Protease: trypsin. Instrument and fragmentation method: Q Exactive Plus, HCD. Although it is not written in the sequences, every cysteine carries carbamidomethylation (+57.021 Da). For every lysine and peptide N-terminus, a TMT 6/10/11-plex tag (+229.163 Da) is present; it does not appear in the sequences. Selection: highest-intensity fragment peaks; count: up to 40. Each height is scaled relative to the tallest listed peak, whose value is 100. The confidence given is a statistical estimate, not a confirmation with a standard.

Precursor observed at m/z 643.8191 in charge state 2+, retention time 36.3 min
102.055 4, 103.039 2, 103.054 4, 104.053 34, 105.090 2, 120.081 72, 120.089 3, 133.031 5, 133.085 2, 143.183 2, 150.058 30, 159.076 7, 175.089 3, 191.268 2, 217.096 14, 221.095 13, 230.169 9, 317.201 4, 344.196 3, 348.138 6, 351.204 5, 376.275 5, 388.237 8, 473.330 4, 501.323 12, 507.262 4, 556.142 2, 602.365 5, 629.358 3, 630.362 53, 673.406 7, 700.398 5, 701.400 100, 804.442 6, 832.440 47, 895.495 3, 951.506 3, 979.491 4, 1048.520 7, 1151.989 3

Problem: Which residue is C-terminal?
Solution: Methionine (M).

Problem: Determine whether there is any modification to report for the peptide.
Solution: None.

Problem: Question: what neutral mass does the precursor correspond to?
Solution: The expression (m/z − 1.00728) × 2 evaluates to 1285.624 Da.

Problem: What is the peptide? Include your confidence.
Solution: SALEAMFSAM [very high]

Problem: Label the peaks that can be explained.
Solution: 102.055 imm E, 104.053 imm M, 120.081 imm F, 150.058 y1, 159.076 SA internal, 221.095 y2, 230.169 tag ion, 317.201 b1, 388.237 b2, 473.330 a3, 501.323 b3, 602.365 a4, 630.362 b4, 673.406 a5, 701.400 b5, 804.442 a6, 832.440 b6, 1048.520 b8-H2O

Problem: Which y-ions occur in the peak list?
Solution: y1 and y2.